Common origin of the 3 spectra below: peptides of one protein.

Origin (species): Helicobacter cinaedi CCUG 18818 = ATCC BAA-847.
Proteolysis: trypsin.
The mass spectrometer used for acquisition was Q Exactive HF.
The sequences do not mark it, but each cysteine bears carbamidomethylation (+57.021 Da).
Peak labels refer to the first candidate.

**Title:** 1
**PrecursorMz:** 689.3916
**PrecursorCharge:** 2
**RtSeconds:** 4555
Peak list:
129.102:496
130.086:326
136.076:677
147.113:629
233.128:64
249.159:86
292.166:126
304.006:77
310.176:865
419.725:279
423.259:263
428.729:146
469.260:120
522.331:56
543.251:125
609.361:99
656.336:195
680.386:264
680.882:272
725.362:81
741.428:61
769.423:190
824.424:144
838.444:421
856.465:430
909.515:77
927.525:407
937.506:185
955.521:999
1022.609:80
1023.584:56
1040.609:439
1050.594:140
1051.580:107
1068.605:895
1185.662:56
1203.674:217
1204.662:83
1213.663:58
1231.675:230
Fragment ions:
- 147.113: y1
- 310.176: y2
- 423.259: y3
- 522.331: y4
- 609.361: y5
- 543.251: b4
- 656.336: b5
- 769.423: b6
- 856.465: b7
- 428.729: b7++
- 955.521: b8
- 1068.605: b9
- 1231.675: b10
- 129.102: y1-H2O
- 130.086: y1-NH3
- 292.166: y2-H2O
- 838.444: b7-H2O
- 419.725: b7-H2O++
- 937.506: b8-H2O
- 469.260: b8-H2O++
- 1050.594: b9-H2O
- 1051.580: b9-NH3
- 1213.663: b10-H2O
- 741.428: a6
- 927.525: a8
- 1040.609: a9
- 1203.674: a10
- 680.386: precursor-H2O++
- 680.882: precursor-NH3++
- 136.076: immonium Y
Proposed sequence: QREEIISVLYK, probability 99%

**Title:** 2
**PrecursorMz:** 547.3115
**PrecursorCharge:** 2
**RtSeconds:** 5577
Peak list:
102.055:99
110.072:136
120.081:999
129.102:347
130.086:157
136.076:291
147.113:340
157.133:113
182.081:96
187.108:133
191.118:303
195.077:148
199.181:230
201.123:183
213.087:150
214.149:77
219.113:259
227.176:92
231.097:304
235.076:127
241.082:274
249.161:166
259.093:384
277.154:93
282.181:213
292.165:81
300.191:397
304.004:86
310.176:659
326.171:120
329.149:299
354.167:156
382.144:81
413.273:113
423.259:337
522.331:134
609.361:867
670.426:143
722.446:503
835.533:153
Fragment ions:
- 147.113: y1
- 310.176: y2
- 423.259: y3
- 522.331: y4
- 609.361: y5
- 722.446: y6
- 835.533: y7
- 259.093: b2
- 129.102: y1-H2O
- 130.086: y1-NH3
- 292.165: y2-H2O
- 241.082: b2-H2O
- 354.167: b3-H2O
- 102.055: a1
- 231.097: a2
- 187.108: int SV
- 199.181: int II-CO
- 201.123: int IS
- 227.176: int II
- 249.161: int LY-CO
- 277.154: int LY
- 282.181: int ISV-H2O
- 300.191: int ISV
- 413.273: int IISV
- 136.076: immonium Y
Proposed sequence: EEIISVLYK, probability 99%

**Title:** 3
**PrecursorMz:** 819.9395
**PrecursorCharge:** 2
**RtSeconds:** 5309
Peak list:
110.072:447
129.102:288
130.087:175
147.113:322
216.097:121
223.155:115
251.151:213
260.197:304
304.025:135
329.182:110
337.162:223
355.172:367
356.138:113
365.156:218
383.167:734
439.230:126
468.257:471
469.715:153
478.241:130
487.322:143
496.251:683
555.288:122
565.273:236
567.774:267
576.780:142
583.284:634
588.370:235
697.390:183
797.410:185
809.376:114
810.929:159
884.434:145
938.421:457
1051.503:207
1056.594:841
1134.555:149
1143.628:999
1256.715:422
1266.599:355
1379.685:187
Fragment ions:
- 147.113: y1
- 260.197: y2
- 487.322: y4
- 588.370: y5
- 1056.594: y9
- 1143.628: y10
- 1256.715: y11
- 697.390: y12++
- 383.167: b4
- 496.251: b5
- 583.284: b6
- 809.376: b8
- 938.421: b9
- 469.715: b9++
- 1051.503: b10
- 576.780: b11++
- 1266.599: b12
- 1379.685: b13
- 129.102: y1-H2O
- 130.087: y1-NH3
- 365.156: b4-H2O
- 478.241: b5-H2O
- 565.273: b6-H2O
- 1134.555: b11-H2O
- 567.774: b11-H2O++
- 355.172: a4
- 468.257: a5
- 555.288: a6
- 810.929: precursor-H2O++
- 216.097: int TN
- 223.155: int HL-CO
- 251.151: int HL
- 329.182: int ITN
- 439.230: int THLS
- 110.072: immonium H
Proposed sequence: SGTHLSPEEITNIIK, probability 99%

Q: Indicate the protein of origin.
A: Ferric uptake regulation protein (fur, A0AAI8MPE3).

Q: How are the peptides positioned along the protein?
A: QREEIISVLYK (31-41), EEIISVLYK (33-41), SGTHLSPEEITNIIK (42-56).

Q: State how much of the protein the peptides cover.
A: 17% of the sequence (26 out of 151 residues).